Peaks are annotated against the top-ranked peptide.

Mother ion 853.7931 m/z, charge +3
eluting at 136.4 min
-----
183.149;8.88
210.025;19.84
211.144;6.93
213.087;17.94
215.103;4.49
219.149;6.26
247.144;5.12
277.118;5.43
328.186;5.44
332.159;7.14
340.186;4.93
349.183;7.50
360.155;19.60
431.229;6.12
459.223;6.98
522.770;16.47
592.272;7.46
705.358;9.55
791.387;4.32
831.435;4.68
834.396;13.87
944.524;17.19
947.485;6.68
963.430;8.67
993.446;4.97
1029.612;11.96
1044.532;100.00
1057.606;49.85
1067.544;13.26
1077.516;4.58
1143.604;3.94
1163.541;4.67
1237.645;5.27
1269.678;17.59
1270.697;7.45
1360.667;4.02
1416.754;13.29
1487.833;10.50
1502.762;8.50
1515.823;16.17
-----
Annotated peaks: 349.183 = y3 +SSR, 592.272 = y5 +QD, 705.358 = y6 +L, 834.396 = y7 +E, 947.485 = y8 +L, 1044.532 = y9 +P, 522.770 = y9++, 1143.604 = y10 +V, 1502.762 = y13 +PDF, 831.435 = b7, 944.524 = b8 +L, 1057.606 = b9 +I, 1269.678 = b11 +PD, 1416.754 = b12 +F, 1515.823 = b13 +V, 332.159 = y3-NH3, 1029.612 = a9, 1487.833 = a13, 183.149 = internal-IP-CO, 211.144 = internal-IP, 213.087 = internal-PD, 219.149 = internal-FV-CO, 247.144 = internal-FV, 277.118 = internal-FE, 340.186 = internal-PLE, 360.155 = internal-PDF, 459.223 = internal-PDFV
Likeliest peptide: VLFERGELIPDFVPLELQDSSR (90%)
Mods: none; Monoisotopic mass: 2558.3381 Da; Precursor mass error: +7.6 ppm; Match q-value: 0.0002; Order not fixed by the main ion series: V1-E7, P10-D11, Q18-D19, S20-R22

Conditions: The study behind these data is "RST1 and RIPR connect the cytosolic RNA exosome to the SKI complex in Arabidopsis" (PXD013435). Organism(s): Arabidopsis thaliana. Experimental condition: strain: Col-0; material: flower buds. Proteolytic enzyme: trypsin. Source instrument: Q Exactive.